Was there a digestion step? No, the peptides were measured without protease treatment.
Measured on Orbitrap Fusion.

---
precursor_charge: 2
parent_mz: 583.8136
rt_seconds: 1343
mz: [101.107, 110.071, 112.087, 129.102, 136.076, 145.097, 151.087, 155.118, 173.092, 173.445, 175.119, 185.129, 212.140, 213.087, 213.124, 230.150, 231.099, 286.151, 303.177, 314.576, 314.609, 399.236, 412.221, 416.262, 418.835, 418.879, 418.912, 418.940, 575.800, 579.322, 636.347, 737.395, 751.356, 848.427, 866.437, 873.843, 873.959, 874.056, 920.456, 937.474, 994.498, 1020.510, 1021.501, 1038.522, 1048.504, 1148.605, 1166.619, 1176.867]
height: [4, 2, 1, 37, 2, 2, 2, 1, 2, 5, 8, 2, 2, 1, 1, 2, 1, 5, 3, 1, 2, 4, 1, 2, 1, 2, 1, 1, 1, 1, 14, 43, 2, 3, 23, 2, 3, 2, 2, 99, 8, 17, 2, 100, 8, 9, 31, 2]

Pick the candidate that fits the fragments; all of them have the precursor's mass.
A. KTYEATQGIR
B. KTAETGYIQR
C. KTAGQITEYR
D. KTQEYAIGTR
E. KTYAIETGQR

Answer: B

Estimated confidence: firm
Interpreted peaks:
1038.522	y9
937.474	y8
737.395	y6
1166.619	precursor
866.437	y7
1020.510	y9-H2O
636.347	y5
175.119	y1
286.151	y2-NH3
101.107	a1
399.236	y3-NH3
303.177	y2
848.427	y7-H2O
136.076	imm Y
212.140	b2-H2O
173.092	internal TA
920.456	y8-NH3
416.262	y3
751.356	b7
230.150	b2
1021.501	y9-NH3
145.097	internal TA-CO
213.124	b2-NH3
579.322	y4
213.087	internal ET-H2O
412.221	b4-H2O
112.087	imm R-NH3
231.099	internal ET